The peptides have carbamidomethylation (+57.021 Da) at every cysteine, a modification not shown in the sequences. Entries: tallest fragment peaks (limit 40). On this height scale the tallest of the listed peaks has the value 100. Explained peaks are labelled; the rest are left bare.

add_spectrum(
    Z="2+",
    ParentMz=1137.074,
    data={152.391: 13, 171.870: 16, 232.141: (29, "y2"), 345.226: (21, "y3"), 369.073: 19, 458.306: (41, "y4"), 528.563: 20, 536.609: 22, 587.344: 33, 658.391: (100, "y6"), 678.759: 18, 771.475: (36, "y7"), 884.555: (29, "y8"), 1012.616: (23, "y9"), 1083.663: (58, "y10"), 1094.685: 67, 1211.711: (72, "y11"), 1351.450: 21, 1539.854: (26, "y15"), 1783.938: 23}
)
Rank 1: VAQQCM(+15.99)DGGVQAQLLAELLGR
Chance of being right: 99%
Runners-up: n/a
Modified residues: oxidation on M6
Calculated mass: 2272.1304 Da
Explained intensity: 63%
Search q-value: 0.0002
Neutral mass: 2272.133 Da
Order taken from the database: V1-M6, D7-V10, A16-E17, G20-R21

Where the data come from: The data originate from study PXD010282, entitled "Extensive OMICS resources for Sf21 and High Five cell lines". Species in the dataset: Spodoptera frugiperda and Trichoplusia ni. Conditions of this sample: strain: High Five; material: cells; extract: tryptic peptides, high pH reversed-phase prefractionated; method: MaxQuant Andromeda peak list, HCD FTMS. Protein cleavage by trypsin. The software merged each recognised isotope cluster into one peak at charge 1.